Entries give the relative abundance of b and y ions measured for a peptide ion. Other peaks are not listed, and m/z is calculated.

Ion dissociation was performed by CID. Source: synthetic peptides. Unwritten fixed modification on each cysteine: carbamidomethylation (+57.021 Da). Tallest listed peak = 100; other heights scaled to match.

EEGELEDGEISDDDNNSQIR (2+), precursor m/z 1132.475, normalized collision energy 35
- 416.262 (2) "y3"
- 445.157 (1) "b4"
- 503.294 (7) "y4"
- 558.241 (3) "b5"
- 582.250 (1) "y10++"
- 617.337 (6) "y5"
- 687.283 (3) "b6"
- 731.379 (13) "y6"
- 789.337 (1) "y14++"
- 802.310 (9) "b7"
- 846.406 (16) "y7"
- 853.859 (2) "y15++"
- 859.332 (4) "b8"
- 910.401 (8) "y16++"
- 961.433 (18) "y8"
- 974.922 (2) "y17++"
- 988.374 (14) "b9"
- 1003.433 (16) "y18++"
- 1067.954 (1) "y19++"
- 1076.460 (24) "y9"
- 1101.458 (31) "b10"
- 1163.492 (100) "y10"
- 1188.490 (4) "b11"
- 1276.576 (44) "y11"
- 1303.517 (6) "b12"
- 1405.619 (7) "y12"
- 1418.544 (6) "b13"
- 1462.641 (28) "y13"
- 1533.571 (5) "b14"
- 1577.667 (27) "y14"
- 1647.614 (2) "b15"
- 1706.710 (10) "y15"
- 1761.657 (2) "b16"
- 1819.794 (4) "y16"
- 1848.689 (1) "b17"
- 1976.748 (1) "b18"

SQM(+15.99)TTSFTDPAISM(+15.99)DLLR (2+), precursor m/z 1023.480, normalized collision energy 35
- 288.203 (1) "y2"
- 363.133 (2) "b3"
- 401.287 (6) "y3"
- 464.181 (3) "b4"
- 516.281 (5) "y9++"
- 516.314 (5) "y4"
- 565.229 (6) "b5"
- 624.319 (1) "y11++"
- 652.261 (5) "b6"
- 663.349 (7) "y5"
- 697.853 (1) "y12++"
- 741.369 (1) "y13++"
- 750.381 (100) "y6"
- 791.893 (1) "y14++"
- 799.329 (12) "b7"
- 842.417 (1) "y15++"
- 863.466 (15) "y7"
- 900.377 (11) "b8"
- 915.934 (11) "y16++"
- 934.503 (5) "y8"
- 1015.404 (9) "b9"
- 1031.555 (72) "y9"
- 1112.456 (1) "b10"
- 1146.582 (48) "y10"
- 1183.494 (8) "b11"
- 1247.630 (49) "y11"
- 1296.578 (45) "b12"
- 1383.610 (2) "b13"
- 1394.698 (25) "y12"
- 1481.730 (29) "y13"
- 1530.645 (1) "b14"
- 1582.778 (8) "y14"
- 1645.672 (1) "b15"
- 1683.826 (4) "y15"
- 1758.756 (2) "b16"
- 1830.861 (1) "y16"
- 1871.840 (4) "b17"

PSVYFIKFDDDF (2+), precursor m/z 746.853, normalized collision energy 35
- 281.113 (6) "y2"
- 284.160 (13) "b3"
- 396.140 (2) "y3"
- 418.239 (1) "b7++"
- 447.224 (12) "b4"
- 450.211 (1) "y7++"
- 491.773 (1) "b8++"
- 511.167 (3) "y4"
- 549.287 (11) "b9++"
- 594.292 (27) "b5"
- 605.277 (2) "y9++"
- 606.800 (26) "b10++"
- 654.811 (2) "y10++"
- 658.235 (28) "y5"
- 664.314 (100) "b11++"
- 698.327 (1) "y11++"
- 707.376 (38) "b6"
- 786.330 (78) "y6"
- 835.471 (17) "b7"
- 899.415 (52) "y7"
- 982.540 (13) "b8"
- 1046.483 (62) "y8"
- 1097.567 (14) "b9"
- 1209.546 (55) "y9"
- 1212.594 (12) "b10"
- 1308.615 (20) "y10"
- 1327.620 (5) "b11"
- 1395.647 (7) "y11"

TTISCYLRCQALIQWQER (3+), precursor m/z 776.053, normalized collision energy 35
- 304.162 (13) "y2"
- 316.187 (1) "b3"
- 373.683 (4) "y5++"
- 403.219 (4) "b4"
- 430.225 (6) "y6++"
- 432.220 (13) "y3"
- 486.767 (6) "y7++"
- 498.253 (4) "b8++"
- 522.285 (3) "y8++"
- 563.249 (5) "b5"
- 578.268 (4) "b9++"
- 586.315 (2) "y9++"
- 618.299 (53) "y4"
- 642.297 (16) "b10++"
- 677.816 (74) "b11++"
- 726.313 (22) "b6"
- 734.358 (100) "b12++"
- 744.380 (45) "y11++"
- 746.358 (77) "y5"
- 790.900 (37) "b13++"
- 800.922 (6) "y12++"
- 839.397 (5) "b7"
- 854.929 (25) "b14++"
- 859.442 (60) "y6"
- 882.454 (9) "y13++"
- 947.969 (31) "b15++"
- 962.469 (9) "y14++"
- 972.526 (29) "y7"
- 995.498 (6) "b8"
- 1005.985 (22) "y15++"
- 1011.998 (23) "b16++"
- 1043.563 (10) "y8"
- 1062.527 (7) "y16++"
- 1113.051 (3) "y17++"
- 1155.529 (2) "b9"
- 1171.622 (1) "y9"
- 1283.587 (3) "b10"
- 1331.652 (1) "y10"
- 1354.624 (6) "b11"
- 1467.708 (4) "b12"
- 1580.792 (4) "b13"

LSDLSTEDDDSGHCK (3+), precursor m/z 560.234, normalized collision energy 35
- 201.123 (7) "b2"
- 222.605 (1) "y3++"
- 251.116 (3) "y4++"
- 294.632 (2) "y5++"
- 307.143 (3) "y2"
- 316.150 (8) "b3"
- 352.145 (3) "y6++"
- 409.659 (7) "y7++"
- 429.234 (5) "b4"
- 444.202 (1) "y3"
- 467.172 (5) "y8++"
- 501.224 (3) "y4"
- 516.266 (8) "b5"
- 531.693 (4) "y9++"
- 582.217 (11) "y10++"
- 588.256 (4) "y5"
- 617.314 (3) "b6"
- 625.733 (45) "y11++"
- 682.275 (14) "y12++"
- 686.779 (1) "b13++"
- 703.283 (3) "y6"
- 739.789 (100) "y13++"
- 746.357 (1) "b7"
- 766.794 (3) "b14++"
- 783.305 (52) "y14++"
- 818.310 (3) "y7"
- 861.384 (1) "b8"
- 933.337 (2) "y8"
- 976.411 (1) "b9"
- 1062.379 (1) "y9"
- 1091.438 (1) "b10"
- 1163.427 (1) "y10"
- 1235.491 (1) "b12"
- 1250.459 (1) "y11"

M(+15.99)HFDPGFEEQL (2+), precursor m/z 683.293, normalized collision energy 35
- 260.160 (8) "y2"
- 285.102 (3) "b2"
- 351.139 (1) "b6++"
- 389.203 (4) "y3"
- 424.673 (1) "b7++"
- 432.170 (4) "b3"
- 489.195 (8) "b8++"
- 518.246 (10) "y4"
- 547.197 (67) "b4"
- 553.716 (34) "b9++"
- 609.775 (1) "y10++"
- 617.745 (100) "b10++"
- 644.250 (1) "b5"
- 665.314 (23) "y5"
- 701.271 (7) "b6"
- 722.336 (1) "y6"
- 819.388 (49) "y7"
- 848.340 (39) "b7"
- 934.415 (3) "y8"
- 977.382 (30) "b8"
- 1081.484 (1) "y9"
- 1106.425 (22) "b9"
- 1234.483 (1) "b10"

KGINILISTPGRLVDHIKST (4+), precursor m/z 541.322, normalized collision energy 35
- 186.124 (1) "b2"
- 195.783 (1) "y5+++"
- 207.098 (1) "y2"
- 207.129 (1) "b4++"
- 234.126 (1) "y6+++"
- 267.148 (1) "y7+++"
- 293.171 (4) "y5++"
- 299.208 (1) "b3"
- 304.843 (1) "y8+++"
- 320.213 (8) "b6++"
- 335.193 (2) "y3"
- 356.877 (1) "y9+++"
- 376.755 (4) "b7++"
- 400.219 (1) "y7++"
- 408.235 (16) "y11+++"
- 413.251 (4) "b4"
- 420.271 (4) "b8++"
- 441.917 (9) "y12+++"
- 448.277 (4) "y4"
- 455.286 (1) "b13+++"
- 456.761 (3) "y8++"
- 470.795 (10) "b9++"
- 470.928 (10) "y13+++"
- 488.308 (3) "b14+++"
- 508.623 (17) "y14+++"
- 526.335 (44) "b5"
- 526.651 (44) "b15+++"
- 534.812 (18) "y9++"
- 546.318 (1) "y15+++"
- 563.322 (3) "y10++"
- 572.337 (3) "b16+++"
- 585.336 (7) "y5"
- 610.032 (1) "b17+++"
- 611.849 (100) "y11++"
- 639.419 (36) "b6"
- 652.730 (6) "b18+++"
- 659.721 (3) "y18+++"
- 662.373 (10) "y12++"
- 681.741 (9) "b19+++"
- 682.425 (5) "b13++"
- 700.362 (2) "y6"
- 705.889 (77) "y13++"
- 731.959 (2) "b14++"
- 752.503 (24) "b7"
- 762.431 (59) "y14++"
- 789.472 (4) "b15++"
- 799.431 (1) "y7"
- 818.973 (8) "y15++"
- 839.535 (3) "b8"
- 875.515 (1) "y16++"
- 912.515 (1) "y8"
- 914.544 (1) "b17++"
- 932.536 (1) "y17++"
- 940.583 (3) "b9"
- 978.591 (1) "b18++"
- 1017.589 (1) "y19++"
- 1125.637 (1) "y10"
- 1222.690 (1) "y11"